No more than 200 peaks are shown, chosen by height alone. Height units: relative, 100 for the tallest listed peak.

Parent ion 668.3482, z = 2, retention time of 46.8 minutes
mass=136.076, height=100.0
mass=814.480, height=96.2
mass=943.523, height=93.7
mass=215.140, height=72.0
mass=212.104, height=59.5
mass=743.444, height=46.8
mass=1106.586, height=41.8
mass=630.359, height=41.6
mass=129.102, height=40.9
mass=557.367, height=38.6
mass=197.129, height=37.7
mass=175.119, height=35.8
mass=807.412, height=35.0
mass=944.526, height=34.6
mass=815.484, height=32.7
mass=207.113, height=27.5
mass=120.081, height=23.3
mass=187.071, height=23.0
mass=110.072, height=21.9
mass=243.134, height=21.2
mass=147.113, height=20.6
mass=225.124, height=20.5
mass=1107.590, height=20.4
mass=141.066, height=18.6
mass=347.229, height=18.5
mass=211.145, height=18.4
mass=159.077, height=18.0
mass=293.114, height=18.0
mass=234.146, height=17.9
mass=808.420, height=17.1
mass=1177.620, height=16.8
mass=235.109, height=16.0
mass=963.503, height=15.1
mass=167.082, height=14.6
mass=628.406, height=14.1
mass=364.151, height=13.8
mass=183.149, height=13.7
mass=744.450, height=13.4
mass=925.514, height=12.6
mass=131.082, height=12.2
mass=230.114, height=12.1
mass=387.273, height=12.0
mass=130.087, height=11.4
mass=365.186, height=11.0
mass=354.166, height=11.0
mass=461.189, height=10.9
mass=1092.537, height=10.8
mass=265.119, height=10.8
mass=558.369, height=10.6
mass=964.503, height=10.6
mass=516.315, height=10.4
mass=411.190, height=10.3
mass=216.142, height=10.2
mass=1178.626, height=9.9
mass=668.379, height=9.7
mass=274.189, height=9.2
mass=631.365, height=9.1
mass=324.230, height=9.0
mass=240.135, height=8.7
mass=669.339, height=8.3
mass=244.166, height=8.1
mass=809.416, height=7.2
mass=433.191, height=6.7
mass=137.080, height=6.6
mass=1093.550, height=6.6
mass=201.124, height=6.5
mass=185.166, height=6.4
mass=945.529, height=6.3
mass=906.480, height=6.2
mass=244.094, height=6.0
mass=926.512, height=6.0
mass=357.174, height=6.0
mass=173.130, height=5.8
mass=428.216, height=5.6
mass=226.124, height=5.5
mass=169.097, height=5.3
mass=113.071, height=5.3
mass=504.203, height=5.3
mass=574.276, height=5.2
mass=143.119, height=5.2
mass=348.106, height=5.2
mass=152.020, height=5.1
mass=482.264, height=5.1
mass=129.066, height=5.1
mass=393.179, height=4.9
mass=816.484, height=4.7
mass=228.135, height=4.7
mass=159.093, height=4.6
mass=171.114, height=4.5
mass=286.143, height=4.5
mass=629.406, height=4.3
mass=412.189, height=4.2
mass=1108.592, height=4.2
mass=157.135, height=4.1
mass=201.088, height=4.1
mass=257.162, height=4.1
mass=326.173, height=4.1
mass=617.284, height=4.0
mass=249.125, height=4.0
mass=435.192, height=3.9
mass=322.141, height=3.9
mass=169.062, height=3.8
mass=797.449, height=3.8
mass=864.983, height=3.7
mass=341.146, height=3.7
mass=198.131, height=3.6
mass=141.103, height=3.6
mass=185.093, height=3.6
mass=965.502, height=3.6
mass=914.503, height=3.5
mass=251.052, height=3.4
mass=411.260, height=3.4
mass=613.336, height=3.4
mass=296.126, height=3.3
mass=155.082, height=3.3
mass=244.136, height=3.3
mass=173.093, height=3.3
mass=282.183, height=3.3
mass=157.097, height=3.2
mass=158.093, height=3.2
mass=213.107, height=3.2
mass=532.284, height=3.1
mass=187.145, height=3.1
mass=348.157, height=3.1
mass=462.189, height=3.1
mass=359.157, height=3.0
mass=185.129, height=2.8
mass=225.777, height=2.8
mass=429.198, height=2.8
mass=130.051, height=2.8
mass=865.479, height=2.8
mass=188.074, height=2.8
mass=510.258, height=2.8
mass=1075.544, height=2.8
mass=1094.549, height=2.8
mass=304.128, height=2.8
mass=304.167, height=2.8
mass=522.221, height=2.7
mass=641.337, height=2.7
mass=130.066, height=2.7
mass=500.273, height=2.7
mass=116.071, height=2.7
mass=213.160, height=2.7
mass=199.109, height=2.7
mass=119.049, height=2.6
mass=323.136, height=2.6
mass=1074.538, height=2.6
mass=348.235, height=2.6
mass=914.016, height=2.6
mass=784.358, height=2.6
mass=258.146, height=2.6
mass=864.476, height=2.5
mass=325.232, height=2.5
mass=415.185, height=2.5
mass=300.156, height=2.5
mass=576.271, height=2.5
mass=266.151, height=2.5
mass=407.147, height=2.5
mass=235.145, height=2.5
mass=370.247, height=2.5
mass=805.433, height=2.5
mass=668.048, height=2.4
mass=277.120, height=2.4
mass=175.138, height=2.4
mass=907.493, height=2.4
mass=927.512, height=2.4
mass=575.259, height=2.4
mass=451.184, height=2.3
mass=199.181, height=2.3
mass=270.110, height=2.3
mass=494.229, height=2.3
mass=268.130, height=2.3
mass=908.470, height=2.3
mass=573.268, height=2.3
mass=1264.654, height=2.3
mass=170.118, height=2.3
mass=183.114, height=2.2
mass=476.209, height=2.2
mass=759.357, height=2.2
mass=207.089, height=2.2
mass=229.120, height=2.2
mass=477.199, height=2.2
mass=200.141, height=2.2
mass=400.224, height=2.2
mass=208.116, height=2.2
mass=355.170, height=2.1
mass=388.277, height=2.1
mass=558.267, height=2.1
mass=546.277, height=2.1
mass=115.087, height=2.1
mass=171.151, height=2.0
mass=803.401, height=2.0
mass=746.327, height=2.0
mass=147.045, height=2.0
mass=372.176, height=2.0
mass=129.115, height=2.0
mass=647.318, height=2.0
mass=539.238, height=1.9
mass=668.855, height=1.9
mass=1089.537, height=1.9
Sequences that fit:
1) ASAYEALNEIVR | almost certain, 99%
Modified residues: none
Molecular formula: C58H94N16O20
Calculated mass: 1334.6830 Da
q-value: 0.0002
Precursor neutral mass: 1334.682 Da
Peak assignments: 129.12 -> immonium R, 131.08 -> a2, 136.08 -> immonium Y, 137.08 -> immonium Y isotope, 141.07 -> b2-H2O, 157.14 -> int. AL-CO, 158.09 -> y1-NH3, 159.08 -> b2, 173.09 -> int. EA-CO, 175.12 -> y1, 185.13 -> int. AL, 185.17 -> int. IV-CO, 200.14 -> int. LN-CO, 201.09 -> int. EA, 207.11 -> int. AY-CO, 208.12 -> int. AY-CO isotope, 212.10 -> b3-H2O, 213.11 -> b3-H2O isotope, 213.16 -> int. IV, 215.14 -> int. EI-CO, 216.14 -> int. EI-CO isotope, 225.12 -> int. EI-H2O, 228.14 -> int. LN, 230.11 -> b3, 235.11 -> int. AY, 243.13 -> int. EI, 244.09 -> int. NE, 244.14 -> int. EI isotope, 257.16 -> y2-NH3, 265.12 -> int. YE-CO, 274.19 -> y2, 293.11 -> int. YE, 304.13 -> int. SAY-H2O, 322.14 -> int. SAY, 364.15 -> int. AYE, 365.19 -> a4, 370.25 -> y3-NH3, 387.27 -> y3, 388.28 -> y3 isotope, 393.18 -> b4, 428.22 -> int. EALN, 435.19 -> int. AYEA, 451.18 -> int. SAYE, 494.23 -> a5, 516.32 -> y4, 522.22 -> b5, 613.34 -> y5-NH3, 630.36 -> y5, 631.37 -> y5 isotope, 743.44 -> y6, 744.45 -> y6 isotope, 797.45 -> y7-NH3, 814.48 -> y7, 815.48 -> y7 isotope, 816.48 -> y7 2nd isotope, 925.51 -> y8-H2O, 926.51 -> y8-H2O isotope, 927.51 -> y8-H2O 2nd isotope, 943.52 -> y8, 944.53 -> y8 isotope, 945.53 -> y8 2nd isotope, 1106.59 -> y9, 1107.59 -> y9 isotope, 1108.59 -> y9 2nd isotope, 1177.62 -> y10, 1178.63 -> y10 isotope, 1264.65 -> y11

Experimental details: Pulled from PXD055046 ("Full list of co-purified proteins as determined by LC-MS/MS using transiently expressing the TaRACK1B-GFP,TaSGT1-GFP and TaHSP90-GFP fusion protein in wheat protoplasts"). Source organism: Triticum aestivum. Conditions of this sample: material: protoplasts; genotype: transient expression of TaSGT1-GFP; treatment: bait TaSGT1-GFP; time: 16 h after transfection; extract: immunoprecipitation eluate. Digestion protease: trypsin. Ions fragmented via HCD.